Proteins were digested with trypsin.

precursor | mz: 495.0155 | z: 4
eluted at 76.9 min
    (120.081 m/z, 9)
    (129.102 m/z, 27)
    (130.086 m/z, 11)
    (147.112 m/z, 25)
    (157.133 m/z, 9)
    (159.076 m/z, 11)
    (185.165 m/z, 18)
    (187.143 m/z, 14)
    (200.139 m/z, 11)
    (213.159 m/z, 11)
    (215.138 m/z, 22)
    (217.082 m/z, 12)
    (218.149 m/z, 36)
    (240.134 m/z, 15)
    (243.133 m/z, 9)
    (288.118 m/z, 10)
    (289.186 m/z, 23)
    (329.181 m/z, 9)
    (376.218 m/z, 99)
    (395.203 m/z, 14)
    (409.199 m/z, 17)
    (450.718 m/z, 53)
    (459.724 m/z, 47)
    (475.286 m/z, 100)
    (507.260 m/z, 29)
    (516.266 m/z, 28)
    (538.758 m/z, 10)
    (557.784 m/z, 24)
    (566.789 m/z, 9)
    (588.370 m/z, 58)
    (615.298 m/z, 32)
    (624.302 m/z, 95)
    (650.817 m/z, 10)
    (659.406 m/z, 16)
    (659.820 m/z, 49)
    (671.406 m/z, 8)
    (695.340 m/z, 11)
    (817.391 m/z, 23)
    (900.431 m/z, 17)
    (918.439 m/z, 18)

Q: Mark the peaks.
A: {"y1 +K": 147.112, "y2 +A": 218.149, "y3 +A": 289.186, "y4 +S": 376.218, "y5 +V": 475.286, "y6 +L": 588.370, "y7 +A": 659.406, "b2 +LE": 243.133, "b7": 817.391, "b7++": 409.199, "b8 +T": 918.439, "b8++": 459.724, "b9++ +I": 516.266, "b10++ +T": 566.789, "b11++ +D": 624.302, "b12++ +A": 659.820, "b13++ +A": 695.340, "y1-H2O": 129.102, "y1-NH3": 130.086, "y2-H2O": 200.139, "b8-H2O": 900.431, "b8-H2O++": 450.718, "b9-H2O++": 507.260, "b10-H2O++": 557.784, "b11-H2O++": 615.298, "b12-H2O++": 650.817, "a2": 215.138, "SA internal": 159.076, "LV-CO internal": 185.165, "LV internal": 213.159, "ES internal": 217.082, "TDA internal": 288.118, "VSAA internal": 329.181}

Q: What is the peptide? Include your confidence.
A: LESHHNVTITDAALVSAAK
Assignment confidence: very strong